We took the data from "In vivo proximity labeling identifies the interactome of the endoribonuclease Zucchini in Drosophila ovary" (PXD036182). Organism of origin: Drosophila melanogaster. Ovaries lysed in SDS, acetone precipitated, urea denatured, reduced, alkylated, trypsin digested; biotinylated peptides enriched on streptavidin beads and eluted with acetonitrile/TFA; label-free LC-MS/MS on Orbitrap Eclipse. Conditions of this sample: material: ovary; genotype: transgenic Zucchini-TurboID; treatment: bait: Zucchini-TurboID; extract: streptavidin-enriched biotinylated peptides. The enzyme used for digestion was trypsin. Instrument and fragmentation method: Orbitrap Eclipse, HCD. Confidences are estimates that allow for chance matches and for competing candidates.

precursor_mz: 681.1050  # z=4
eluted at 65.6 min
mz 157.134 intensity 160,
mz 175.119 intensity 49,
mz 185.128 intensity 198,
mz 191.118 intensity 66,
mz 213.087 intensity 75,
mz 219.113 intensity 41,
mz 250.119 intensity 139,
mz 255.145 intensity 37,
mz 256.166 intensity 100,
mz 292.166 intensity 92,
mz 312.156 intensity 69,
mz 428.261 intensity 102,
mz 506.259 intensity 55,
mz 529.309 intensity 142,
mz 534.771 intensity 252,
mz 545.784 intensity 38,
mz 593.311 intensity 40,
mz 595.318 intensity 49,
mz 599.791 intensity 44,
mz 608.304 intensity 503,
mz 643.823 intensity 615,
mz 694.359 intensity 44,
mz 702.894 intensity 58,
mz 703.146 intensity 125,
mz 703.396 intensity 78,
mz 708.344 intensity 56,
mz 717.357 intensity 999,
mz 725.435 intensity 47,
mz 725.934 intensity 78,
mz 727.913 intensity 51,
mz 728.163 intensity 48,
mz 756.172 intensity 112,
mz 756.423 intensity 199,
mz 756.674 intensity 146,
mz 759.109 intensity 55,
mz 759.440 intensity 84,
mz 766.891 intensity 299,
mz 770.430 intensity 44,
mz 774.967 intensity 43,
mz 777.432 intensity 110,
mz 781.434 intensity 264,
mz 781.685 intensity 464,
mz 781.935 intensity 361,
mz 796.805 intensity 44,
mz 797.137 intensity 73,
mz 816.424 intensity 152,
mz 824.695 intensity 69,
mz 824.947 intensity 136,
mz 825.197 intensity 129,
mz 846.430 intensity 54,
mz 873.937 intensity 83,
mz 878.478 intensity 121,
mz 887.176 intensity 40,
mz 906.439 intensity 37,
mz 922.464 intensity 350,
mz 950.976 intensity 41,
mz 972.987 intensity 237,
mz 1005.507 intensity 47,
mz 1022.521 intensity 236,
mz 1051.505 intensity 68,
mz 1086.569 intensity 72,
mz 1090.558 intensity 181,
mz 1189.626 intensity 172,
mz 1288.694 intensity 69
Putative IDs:
* LAAMYKVTPDVVFAFGFRTNFGGGR: 0.99
Formula: C127H189N33O32S | Theoretical neutral mass: 2720.3897 Da | Mass error: +0.4 ppm | Share of listed intensity explained: 63% | Bond coverage: 16 of 24 | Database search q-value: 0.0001 | Species: Drosophila melanogaster | Neutral mass: 2720.391 Da
Assigned peaks:
717.357 → y13^2+
643.823 → y12^2+
608.304 → y11^2+
922.464 → y17^2+
766.891 → y14^2+
534.771 → y10^2+
972.987 → y18^2+
1022.521 → y19^2+
185.128 → b2
1090.558 → b10
1189.626 → b11
157.134 → a2
816.424 → y15^2+
878.478 → b8
777.432 → b7
256.166 → b3
292.166 → YK internal
873.937 → y16^2+
213.087 → PD internal
1086.569 → y20^2+
312.156 → PDV internal
1288.694 → b12
1051.505 → y10-NH3
191.118 → FA-CO internal
708.344 → y7
506.259 → y9^2+
846.430 → y23^3+
595.318 → b11^2+
175.119 → y1
599.791 → y11-NH3^2+
219.113 → FA internal
545.784 → b10^2+